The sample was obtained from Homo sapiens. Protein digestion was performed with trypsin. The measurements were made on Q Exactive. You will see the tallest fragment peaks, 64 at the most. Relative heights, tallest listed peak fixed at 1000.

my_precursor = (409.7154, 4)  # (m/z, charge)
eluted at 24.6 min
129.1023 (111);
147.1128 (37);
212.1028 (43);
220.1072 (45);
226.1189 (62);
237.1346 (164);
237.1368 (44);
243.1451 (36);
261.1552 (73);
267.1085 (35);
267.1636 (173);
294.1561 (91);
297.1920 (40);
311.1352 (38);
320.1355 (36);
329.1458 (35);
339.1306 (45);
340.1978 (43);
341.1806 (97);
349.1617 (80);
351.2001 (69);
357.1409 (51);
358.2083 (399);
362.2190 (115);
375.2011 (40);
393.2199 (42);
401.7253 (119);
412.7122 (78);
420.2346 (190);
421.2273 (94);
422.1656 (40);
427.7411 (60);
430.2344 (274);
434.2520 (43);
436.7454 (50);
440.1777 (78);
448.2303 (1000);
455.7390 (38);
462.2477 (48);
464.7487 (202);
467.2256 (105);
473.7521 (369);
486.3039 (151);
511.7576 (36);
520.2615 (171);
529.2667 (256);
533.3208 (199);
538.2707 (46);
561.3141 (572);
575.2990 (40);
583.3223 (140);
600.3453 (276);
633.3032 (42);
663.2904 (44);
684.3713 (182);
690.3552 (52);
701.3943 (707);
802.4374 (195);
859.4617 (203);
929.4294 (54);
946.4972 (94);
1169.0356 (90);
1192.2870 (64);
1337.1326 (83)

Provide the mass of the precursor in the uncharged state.
It comes to 1634.832 Da, via (m/z − 1.00728) × 4.

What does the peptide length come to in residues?
16 amino acid residues.

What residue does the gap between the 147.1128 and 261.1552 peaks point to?
Peak-to-peak difference 114.0424; matches asparagine (N), residue mass 114.0429.

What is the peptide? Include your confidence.
VHGPGIQ[Deamidated]SGTTNKPNK
Est. probability: 99%
Could also be: n/a

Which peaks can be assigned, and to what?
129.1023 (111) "y1-H2O";
147.1128 (37) "y1";
212.1028 (43) "int PN";
220.1072 (45) "?";
226.1189 (62) "?";
237.1346 (164) "b2";
237.1368 (44) "?";
243.1451 (36) "y2-H2O";
261.1552 (73) "y2";
267.1085 (35) "?";
267.1636 (173) "?";
294.1561 (91) "b3";
297.1920 (40) "?";
311.1352 (38) "?";
320.1355 (36) "?";
329.1458 (35) "?";
339.1306 (45) "?";
340.1978 (43) "y3-H2O";
341.1806 (97) "y3-NH3";
349.1617 (80) "int HGPG";
351.2001 (69) "y6++";
357.1409 (51) "?";
358.2083 (399) "y3";
362.2190 (115) "?";
375.2011 (40) "?";
393.2199 (42) "?";
401.7253 (119) "y7++";
412.7122 (78) "?";
420.2346 (190) "a5";
421.2273 (94) "y8-H2O++";
422.1656 (40) "?";
427.7411 (60) "?";
430.2344 (274) "y8++";
434.2520 (43) "?";
436.7454 (50) "?";
440.1777 (78) "?";
448.2303 (1000) "b5";
455.7390 (38) "?";
462.2477 (48) "?";
464.7487 (202) "y9-H2O++";
467.2256 (105) "?";
473.7521 (369) "y9++";
486.3039 (151) "y4";
511.7576 (36) "?";
520.2615 (171) "?";
529.2667 (256) "y10-H2O++";
533.3208 (199) "a6";
538.2707 (46) "y10++";
561.3141 (572) "b6";
575.2990 (40) "?";
583.3223 (140) "y5-NH3";
600.3453 (276) "y5";
633.3032 (42) "?";
663.2904 (44) "?";
684.3713 (182) "y6-NH3";
690.3552 (52) "b7";
701.3943 (707) "y6";
802.4374 (195) "y7";
859.4617 (203) "y8";
929.4294 (54) "?";
946.4972 (94) "y9";
1169.0356 (90) "?";
1192.2870 (64) "?";
1337.1326 (83) "?"

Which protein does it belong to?
Filamin-A (FLNA, P21333), residues 1360 to 1375.

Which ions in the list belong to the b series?
b2, b3, b5, b6 and b7.